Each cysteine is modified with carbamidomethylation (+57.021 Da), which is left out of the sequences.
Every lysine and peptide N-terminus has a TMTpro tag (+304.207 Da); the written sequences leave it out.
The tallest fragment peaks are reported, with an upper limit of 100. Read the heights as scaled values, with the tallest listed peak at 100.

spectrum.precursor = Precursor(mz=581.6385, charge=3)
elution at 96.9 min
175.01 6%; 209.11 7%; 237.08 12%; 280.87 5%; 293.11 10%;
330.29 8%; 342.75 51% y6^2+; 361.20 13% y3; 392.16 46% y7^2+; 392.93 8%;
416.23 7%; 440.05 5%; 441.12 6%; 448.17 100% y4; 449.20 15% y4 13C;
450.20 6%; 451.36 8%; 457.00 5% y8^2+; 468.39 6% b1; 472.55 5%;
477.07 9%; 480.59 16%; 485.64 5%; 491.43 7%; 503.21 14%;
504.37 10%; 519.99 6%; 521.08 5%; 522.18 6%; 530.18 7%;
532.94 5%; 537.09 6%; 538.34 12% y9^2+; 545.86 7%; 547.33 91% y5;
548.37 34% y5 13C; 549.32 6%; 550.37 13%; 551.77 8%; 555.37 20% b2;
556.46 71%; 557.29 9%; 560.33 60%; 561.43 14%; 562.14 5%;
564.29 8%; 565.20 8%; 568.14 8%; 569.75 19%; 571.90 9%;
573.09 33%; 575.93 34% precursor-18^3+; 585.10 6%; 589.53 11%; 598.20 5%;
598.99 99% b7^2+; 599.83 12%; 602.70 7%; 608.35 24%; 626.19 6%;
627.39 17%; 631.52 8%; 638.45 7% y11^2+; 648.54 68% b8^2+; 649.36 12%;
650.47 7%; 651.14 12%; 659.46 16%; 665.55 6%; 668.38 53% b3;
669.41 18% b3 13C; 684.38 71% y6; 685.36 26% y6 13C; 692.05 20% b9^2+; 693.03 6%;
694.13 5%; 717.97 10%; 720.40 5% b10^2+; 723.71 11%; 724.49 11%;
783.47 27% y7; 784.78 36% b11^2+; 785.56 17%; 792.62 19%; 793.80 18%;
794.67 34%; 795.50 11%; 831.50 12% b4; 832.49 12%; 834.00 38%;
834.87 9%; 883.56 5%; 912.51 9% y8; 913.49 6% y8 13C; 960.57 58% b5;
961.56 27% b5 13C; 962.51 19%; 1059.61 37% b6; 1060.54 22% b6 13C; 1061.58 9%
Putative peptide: YSLYEVHVSGER
Assignment confidence: firm, 99%
Modifications: only the fixed ones; Calculated mass: 1741.8960 Da; Error: -1.3 ppm; Protein: Afadin (AFDN, P55196); Residues: 91-102; Residues the ladder does not order: none

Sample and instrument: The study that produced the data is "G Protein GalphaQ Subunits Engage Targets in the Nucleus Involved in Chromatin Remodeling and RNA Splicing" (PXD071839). Organism: Homo sapiens. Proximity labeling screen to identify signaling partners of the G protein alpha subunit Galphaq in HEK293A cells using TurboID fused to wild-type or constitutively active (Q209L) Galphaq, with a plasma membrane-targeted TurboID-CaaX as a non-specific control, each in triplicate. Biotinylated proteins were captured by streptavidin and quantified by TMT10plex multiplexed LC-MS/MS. Sample conditions: strain: HEK293A; material: cells; extract: streptavidin pulldown of biotinylated proteins; multiplexed conditions: Galphaq(Q209L)-TurboID, Galphaq(wild type)-TurboID, TurboID-CaaX control. Proteins were cut into peptides with trypsin. Fragmentation was carried out by CID, with Orbitrap Fusion as the instrument. Fragment masses are of low resolution, good to about 0.5 m/z.